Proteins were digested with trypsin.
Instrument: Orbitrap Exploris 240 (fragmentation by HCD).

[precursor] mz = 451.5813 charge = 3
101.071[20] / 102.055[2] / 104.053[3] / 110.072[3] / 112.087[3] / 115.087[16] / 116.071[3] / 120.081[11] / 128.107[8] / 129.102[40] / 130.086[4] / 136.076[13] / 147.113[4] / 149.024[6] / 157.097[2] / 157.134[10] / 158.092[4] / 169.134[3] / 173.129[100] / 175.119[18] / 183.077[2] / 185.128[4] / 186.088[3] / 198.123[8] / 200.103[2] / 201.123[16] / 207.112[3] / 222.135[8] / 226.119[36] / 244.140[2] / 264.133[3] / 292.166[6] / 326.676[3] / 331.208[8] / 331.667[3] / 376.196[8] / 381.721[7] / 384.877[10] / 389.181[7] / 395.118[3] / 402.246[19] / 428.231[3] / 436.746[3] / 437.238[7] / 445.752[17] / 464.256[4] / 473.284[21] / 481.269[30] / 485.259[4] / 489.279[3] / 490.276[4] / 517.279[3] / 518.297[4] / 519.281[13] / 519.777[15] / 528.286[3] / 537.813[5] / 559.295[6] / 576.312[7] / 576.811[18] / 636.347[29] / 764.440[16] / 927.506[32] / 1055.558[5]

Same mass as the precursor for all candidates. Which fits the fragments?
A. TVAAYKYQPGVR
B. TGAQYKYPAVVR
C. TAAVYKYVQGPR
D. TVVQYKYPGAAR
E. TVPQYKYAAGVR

TVPQYKYAAGVR, choice E.

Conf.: 0.99
Fragment assignments: 175.119 y1, 331.208 y3, 402.246 y4, 473.284 y5, 636.347 y6, 764.440 y7, 927.506 y8, 464.256 y8 2+, 1055.558 y9, 528.286 y9 2+, 576.811 y10 2+, 384.877 y10 3+, 201.123 b2, 158.092 y1-NH3, 519.777 y9-NH3 2+, 173.129 a2, 129.102 internal GV-CO, 157.097 internal GV, 198.123 internal PQ-CO, 200.103 internal AAG, 226.119 internal PQ, 292.166 internal YK, 389.181 internal PQY, 517.279 internal PQYK, 101.071 imm(Q), 112.087 imm(R-NH3), 136.076 imm(Y)